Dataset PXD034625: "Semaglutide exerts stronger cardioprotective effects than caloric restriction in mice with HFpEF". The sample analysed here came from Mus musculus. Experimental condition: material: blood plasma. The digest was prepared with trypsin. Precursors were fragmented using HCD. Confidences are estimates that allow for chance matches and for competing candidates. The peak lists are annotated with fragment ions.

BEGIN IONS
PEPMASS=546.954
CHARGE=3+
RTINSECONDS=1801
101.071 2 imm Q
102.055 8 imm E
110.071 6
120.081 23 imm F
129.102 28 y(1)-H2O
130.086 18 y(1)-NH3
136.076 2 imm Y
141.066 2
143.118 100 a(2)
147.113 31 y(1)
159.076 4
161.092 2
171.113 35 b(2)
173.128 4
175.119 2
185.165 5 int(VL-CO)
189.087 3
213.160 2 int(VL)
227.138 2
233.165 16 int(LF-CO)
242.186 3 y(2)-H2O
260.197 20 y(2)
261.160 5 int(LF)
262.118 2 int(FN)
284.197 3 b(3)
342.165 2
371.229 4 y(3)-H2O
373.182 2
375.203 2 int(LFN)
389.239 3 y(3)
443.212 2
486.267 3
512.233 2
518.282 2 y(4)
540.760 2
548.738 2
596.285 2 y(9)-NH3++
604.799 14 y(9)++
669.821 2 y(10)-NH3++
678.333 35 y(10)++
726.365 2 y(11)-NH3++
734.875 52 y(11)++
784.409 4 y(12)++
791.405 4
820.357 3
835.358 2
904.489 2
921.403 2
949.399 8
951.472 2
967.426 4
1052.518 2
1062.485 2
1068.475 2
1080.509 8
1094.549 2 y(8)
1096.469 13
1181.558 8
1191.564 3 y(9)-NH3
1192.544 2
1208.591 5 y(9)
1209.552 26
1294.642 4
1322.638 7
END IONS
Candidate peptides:
  AVLFNYREQEELK, almost certain
Elemental formula: C74H115N19O23
Calculated monoisotopic mass: 1637.8413 Da
Source protein: Complement C3 (C3, P01027)
Taxon: Mus musculus
Neutral mass: 1637.840 Da
Residues the ladder does not order: Y6-Q9